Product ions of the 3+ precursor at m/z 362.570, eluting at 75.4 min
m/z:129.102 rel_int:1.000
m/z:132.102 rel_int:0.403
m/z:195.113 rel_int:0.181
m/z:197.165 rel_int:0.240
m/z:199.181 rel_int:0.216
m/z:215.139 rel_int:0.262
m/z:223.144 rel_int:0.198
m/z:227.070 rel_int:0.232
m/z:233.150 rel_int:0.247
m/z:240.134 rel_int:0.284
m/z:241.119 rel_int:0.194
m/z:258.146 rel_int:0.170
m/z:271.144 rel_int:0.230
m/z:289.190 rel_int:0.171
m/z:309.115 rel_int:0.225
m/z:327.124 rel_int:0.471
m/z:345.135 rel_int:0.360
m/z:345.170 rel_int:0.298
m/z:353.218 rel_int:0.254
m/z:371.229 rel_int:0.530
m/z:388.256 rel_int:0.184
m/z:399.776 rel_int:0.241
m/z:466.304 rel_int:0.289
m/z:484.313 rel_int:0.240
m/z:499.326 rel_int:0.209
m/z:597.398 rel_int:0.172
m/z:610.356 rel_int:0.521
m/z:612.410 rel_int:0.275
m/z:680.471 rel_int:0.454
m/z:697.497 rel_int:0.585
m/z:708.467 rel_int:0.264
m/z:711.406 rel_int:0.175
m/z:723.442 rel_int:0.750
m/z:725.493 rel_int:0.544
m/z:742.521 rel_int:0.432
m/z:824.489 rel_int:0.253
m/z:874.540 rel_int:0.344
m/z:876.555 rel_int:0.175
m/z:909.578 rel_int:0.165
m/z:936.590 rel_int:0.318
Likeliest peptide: KELKLLQTI (firm, 99%)
Monoisotopic mass: 1084.6856 Da; Bonds covered: 7 of 8; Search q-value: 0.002; Organism: Homo sapiens; Measured neutral mass: 1084.688 Da; Stretches of unproven order: K1-E2
Assigned peaks: 132.102 -> y1, 233.150 -> y2, 258.146 -> b2, 371.229 -> b3, 499.326 -> b4, 612.410 -> b5, 725.493 -> b6, 215.139 -> y2-H2O, 240.134 -> b2-H2O, 241.119 -> b2-NH3, 353.218 -> b3-H2O, 708.467 -> b6-NH3, 936.590 -> b8-H2O, 697.497 -> a6, 484.313 -> int. ELKL

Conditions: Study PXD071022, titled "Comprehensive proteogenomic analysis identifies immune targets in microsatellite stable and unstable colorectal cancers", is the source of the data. The sample analysed here came from Homo sapiens. Experimental condition: material: primary tumor tissue (large intestine); clinical group: mucinous adenocarcinoma; extract: HLA class I peptides (W6/32 immunoprecipitation). Proteolytic digestion was not part of the sample preparation. The experiment used Orbitrap Ascend as its mass spectrometer.